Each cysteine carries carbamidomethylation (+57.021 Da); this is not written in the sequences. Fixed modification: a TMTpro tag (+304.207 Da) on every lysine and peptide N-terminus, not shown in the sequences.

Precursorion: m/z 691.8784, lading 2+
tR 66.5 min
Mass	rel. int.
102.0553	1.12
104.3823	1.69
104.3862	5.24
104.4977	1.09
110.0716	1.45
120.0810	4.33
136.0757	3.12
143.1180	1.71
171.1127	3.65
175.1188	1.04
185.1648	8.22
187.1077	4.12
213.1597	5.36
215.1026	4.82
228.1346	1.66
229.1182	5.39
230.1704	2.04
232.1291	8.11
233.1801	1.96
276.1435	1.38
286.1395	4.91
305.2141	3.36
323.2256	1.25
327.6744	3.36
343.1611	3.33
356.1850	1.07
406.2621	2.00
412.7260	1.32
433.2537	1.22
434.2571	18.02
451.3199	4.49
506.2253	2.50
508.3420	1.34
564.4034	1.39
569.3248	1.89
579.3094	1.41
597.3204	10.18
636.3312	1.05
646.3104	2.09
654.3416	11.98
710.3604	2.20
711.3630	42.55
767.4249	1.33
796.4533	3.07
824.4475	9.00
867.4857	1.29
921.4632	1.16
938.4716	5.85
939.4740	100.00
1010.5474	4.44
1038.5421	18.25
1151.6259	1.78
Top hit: EYGGLDVLVN 99%
Chemical formula: C56[13C]7H100N12[15N]2O20
Precursor mass error: +0.6 ppm
Explained intensity: 84%
Cleavages seen: 8 of 9
Source protein: Carbonyl reductase [NADPH] 1 (CBR1, P16152)
Observed mass: 1381.742 Da
Cleavage: one end was not made by the enzyme
Residues whose order the peaks leave open: V9-N10
Explained peaks: 102.0553 Imm-E | 136.0757 Imm-Y | 143.1180 internal GL-CO | 171.1127 internal GL | 185.1648 internal VL-CO | 213.1597 internal VL | 215.1026 y2-NH3 | 228.1346 internal GGL | 229.1182 internal LD | 232.1291 y2 | 286.1395 internal GLD | 305.2141 tag ion | 343.1611 internal GGLD | 406.2621 a1 | 434.2571 b1 | 569.3248 a2 | 579.3094 b2-H2O | 597.3204 b2 | 636.3312 b3-H2O | 654.3416 b3 | 711.3630 b4 | 796.4533 a5 | 824.4475 b5 | 921.4632 b6-H2O | 939.4740 b6 | 1010.5474 a7 | 1038.5421 b7 | 1151.6259 b8

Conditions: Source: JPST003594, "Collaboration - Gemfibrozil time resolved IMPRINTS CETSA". Derived from Homo sapiens. Conditions of this sample: strain: PC3; fraction: 5. The digest was prepared with trypsin. The measurements used Q Exactive as the mass spectrometer and HCD for fragmentation.